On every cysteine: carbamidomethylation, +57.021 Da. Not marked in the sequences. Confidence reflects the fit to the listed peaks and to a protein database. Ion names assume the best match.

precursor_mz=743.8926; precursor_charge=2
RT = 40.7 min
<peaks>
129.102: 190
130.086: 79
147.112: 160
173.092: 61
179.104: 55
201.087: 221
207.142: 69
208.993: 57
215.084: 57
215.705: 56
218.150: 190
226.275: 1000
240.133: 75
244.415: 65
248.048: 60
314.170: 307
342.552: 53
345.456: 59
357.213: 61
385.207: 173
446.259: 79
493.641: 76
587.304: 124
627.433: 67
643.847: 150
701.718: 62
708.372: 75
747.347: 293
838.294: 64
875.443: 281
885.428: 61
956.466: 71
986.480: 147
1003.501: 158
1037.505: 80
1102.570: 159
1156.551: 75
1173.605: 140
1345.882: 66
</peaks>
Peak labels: 147.112 [y1 +K] | 218.150 [y2 +A] | 446.259 [y4 +DL] | 747.347 [y7 +GED] | 875.443 [y8 +K] | 1003.501 [y9 +Q] | 1102.570 [y10 +V] | 1173.605 [y11 +A] | 587.304 [y11²⁺] | 643.847 [y12²⁺ +L] | 708.372 [y13²⁺ +E] | 201.087 [b2 +AE] | 314.170 [b3 +L] | 385.207 [b4 +A] | 1156.551 [b11] | 129.102 [y1-H2O] | 130.086 [y1-NH3] | 986.480 [y9-NH3] | 173.092 [a2] | 357.213 [a4]
Candidate: AELAVQKGEDDLAK
Chance of being right: 0.99
PTMs: none; Formula: C63H107N17O24; Calculated monoisotopic mass: 1485.7675 Da; Precursor mass error: +2.1 ppm; Explained intensity: 59%; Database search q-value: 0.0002; Organism: Chlamydomonas reinhardtii; Residues whose order the peaks leave open: G8-D10

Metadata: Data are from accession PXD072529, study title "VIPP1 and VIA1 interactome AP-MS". The study covers Synechocystis sp. PCC 6803 and Chlamydomonas reinhardtii. Sample details: extract: co-immunoprecipitation eluate, in-gel trypsin digest. For digestion, trypsin was used. Which fragmentation method? HCD.